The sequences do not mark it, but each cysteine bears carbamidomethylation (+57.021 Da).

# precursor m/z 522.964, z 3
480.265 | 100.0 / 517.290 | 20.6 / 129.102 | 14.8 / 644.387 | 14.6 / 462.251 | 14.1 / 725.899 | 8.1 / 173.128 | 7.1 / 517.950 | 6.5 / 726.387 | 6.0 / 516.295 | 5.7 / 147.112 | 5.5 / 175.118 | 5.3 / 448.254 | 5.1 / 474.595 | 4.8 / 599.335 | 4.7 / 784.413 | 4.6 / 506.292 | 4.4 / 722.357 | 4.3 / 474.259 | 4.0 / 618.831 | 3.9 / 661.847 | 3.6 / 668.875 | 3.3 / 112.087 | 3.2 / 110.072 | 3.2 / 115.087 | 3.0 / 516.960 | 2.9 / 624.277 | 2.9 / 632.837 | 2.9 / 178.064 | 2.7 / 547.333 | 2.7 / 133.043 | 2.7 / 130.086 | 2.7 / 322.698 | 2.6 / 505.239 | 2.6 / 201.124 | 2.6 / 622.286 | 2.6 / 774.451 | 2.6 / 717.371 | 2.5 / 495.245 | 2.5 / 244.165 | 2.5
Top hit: VNRWGPGRPPFRK
Reliability: 0.99
Modified residues: none | Chemical formula: C72H111N25O15 | Calculated mass: 1565.8691 Da | Explained intensity: 36% | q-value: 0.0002 | Precursor neutral mass: 1565.870 Da
Fragment annotation: p-17^3+ 517.29 | y1-18 129.10 | y5 644.39 | b8^2+ 462.25 | y12-17^2+ 725.90 | y1 147.11 | y10^2+ 599.34 | y9^2+ 506.29 | y11-17^2+ 668.88 | Imm-R-17 112.09 | p-18^3+ 516.96 | b11^2+ 632.84 | y4 547.33 | y1-17 130.09 | y5^2+ 322.70

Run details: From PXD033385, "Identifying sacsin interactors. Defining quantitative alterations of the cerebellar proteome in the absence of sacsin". The study covers Homo sapiens and Mus musculus. Sample details: strain: C57BL/6; material: cerebellum; genotype: wild type; extract: whole tissue lysate (8 M urea); method: Orbitrap Exploris 480. The digesting enzyme was trypsin. Fragmentation by HCD.